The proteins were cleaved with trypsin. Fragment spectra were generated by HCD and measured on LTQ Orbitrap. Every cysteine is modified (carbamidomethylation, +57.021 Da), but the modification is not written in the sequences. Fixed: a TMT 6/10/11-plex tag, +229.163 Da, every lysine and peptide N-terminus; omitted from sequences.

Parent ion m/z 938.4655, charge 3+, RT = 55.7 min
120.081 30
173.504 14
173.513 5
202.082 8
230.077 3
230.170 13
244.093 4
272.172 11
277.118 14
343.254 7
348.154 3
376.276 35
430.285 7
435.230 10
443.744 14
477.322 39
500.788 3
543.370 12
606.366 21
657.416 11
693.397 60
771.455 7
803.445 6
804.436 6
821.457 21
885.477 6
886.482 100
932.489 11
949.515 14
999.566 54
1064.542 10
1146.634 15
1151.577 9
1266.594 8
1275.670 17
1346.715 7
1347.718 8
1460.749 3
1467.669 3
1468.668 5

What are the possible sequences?
1. LSLNNDIFEANSDSDQQSETK (confidence 99%)

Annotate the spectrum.
376.276 [y1], 477.322 [y2], 606.366 [y3], 693.397 [y4], 821.457 [y5], 949.515 [y6], 1064.542 [y7], 1151.577 [y8], 1266.594 [y9], 1467.669 [y11], 343.254 [b1], 430.285 [b2], 543.370 [b3], 657.416 [b4], 771.455 [b5], 886.482 [b6], 999.566 [b7], 1146.634 [b8], 1275.670 [b9], 1346.715 [b10], 1460.749 [b11], 803.445 [y5-H2O], 804.436 [y5-NH3], 932.489 [y6-NH3], 202.082 [NS internal], 230.077 [ND internal], 244.093 [DQ internal], 277.118 [FE internal], 348.154 [FEA internal], 120.081 [imm. F], 230.170 [intact tag], 1347.718 [b10+i], 1468.668 [y11+i]

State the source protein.
M-phase phosphoprotein 8 (MPHOSPH8, Q99549), residues 125 to 145.